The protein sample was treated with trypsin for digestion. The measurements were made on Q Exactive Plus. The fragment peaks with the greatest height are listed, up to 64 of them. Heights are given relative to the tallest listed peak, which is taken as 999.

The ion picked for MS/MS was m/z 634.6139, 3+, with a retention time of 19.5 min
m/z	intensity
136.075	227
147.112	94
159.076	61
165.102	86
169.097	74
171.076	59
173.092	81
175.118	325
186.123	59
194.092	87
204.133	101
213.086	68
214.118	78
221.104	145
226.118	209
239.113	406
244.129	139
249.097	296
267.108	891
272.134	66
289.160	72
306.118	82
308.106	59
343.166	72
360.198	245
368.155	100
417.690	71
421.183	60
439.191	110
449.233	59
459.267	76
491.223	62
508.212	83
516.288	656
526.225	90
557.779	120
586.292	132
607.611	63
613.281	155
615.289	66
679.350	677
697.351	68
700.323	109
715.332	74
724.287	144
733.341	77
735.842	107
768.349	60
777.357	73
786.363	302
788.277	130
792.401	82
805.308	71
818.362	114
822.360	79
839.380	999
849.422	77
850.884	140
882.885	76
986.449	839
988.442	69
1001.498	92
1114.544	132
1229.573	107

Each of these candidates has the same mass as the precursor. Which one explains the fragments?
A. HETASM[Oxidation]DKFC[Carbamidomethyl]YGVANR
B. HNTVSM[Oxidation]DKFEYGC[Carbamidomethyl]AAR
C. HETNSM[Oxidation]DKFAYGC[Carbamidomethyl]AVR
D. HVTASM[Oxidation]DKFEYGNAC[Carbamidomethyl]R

A, which is HETASM[Oxidation]DKFC[Carbamidomethyl]YGVANR. Count of matched b and y ions: 18 for A, 3 for B, 5 for C and 2 for D.

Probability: 0.99
Peaks accounted for: 175.12 -> y1; 289.16 -> y2; 360.20 -> y3; 459.27 -> y4; 516.29 -> y5; 679.35 -> y6; 839.38 -> y7; 986.45 -> y8; 1114.54 -> y9; 557.78 -> y9 2+; 1229.57 -> y10; 615.29 -> y10 2+; 818.36 -> y14 2+; 882.89 -> y15 2+; 267.11 -> b2; 368.16 -> b3; 439.19 -> b4; 526.23 -> b5; 272.13 -> y2-NH3; 822.36 -> y7-NH3; 786.36 -> y14-CH4SO 2+; 850.88 -> y15-CH4SO 2+; 249.10 -> b2-H2O; 421.18 -> b4-H2O; 508.21 -> b5-H2O; 724.29 -> b7-CH4SO; 239.11 -> a2; 613.28 -> prec-CH4SO 3+; 159.08 -> int AS; 173.09 -> int TA; 244.13 -> int DK; 308.11 -> int FC[Carbamidomethyl]; 136.08 -> Imm-Y